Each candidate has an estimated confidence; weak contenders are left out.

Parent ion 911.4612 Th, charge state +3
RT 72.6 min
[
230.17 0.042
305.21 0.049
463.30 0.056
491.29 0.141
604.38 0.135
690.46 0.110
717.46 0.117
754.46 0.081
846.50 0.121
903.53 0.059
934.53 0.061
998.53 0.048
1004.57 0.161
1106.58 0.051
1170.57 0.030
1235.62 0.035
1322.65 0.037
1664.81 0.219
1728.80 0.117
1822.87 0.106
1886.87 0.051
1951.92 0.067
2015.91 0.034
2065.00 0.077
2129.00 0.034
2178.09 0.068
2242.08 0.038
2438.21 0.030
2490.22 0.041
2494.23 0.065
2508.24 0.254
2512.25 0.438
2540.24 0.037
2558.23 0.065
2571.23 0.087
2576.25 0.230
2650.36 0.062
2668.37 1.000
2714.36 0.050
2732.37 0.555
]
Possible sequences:
1. [TMTpro]-WLLEGTPSSASEGDEDM[Oxidation]RK[TMTpro], 0.99
Mods: a TMTpro tag on the N-terminus, oxidation on M17 and a TMTpro tag on K19
Formula: C104[13C]14H188N26[15N]4O41S
Theoretical neutral mass: 2731.3620 Da
Cleavages seen: 9 of 18
From protein: Paralemmin-1 (Palm, Q920Q0)
Protein positions: 54-72
Residues whose order the peaks leave open: P7-E12, G13-D14, E15-D16, M17-K19
Identified fragments:
mz,ion
305.21,cleaved tag
463.30,a1
491.29,b1
604.38,b2
690.46,y3-CH4SO
717.46,b3
754.46,y3
846.50,b4
903.53,b5
934.53,y5-CH4SO
998.53,y5
1004.57,b6
1106.58,y7-CH4SO
1170.57,y7
1235.62,y8-CH4SO
1322.65,y9-CH4SO
1664.81,y13-CH4SO
1728.80,y13
1822.87,y15-CH4SO
1886.87,y15
1951.92,y16-CH4SO
2015.91,y16
2065.00,y17-CH4SO
2129.00,y17
2178.09,y18-CH4SO
2242.08,y18
2732.37,precursor

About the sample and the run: The sample is from Rattus norvegicus. The sample: material: hippocampus; time: young adult (8 weeks old at start); tmt mix: ethanol gavage and water gavage rats; fraction: 2. Digestion of the proteins employed trypsin. The spectra were recorded on Q Exactive HF.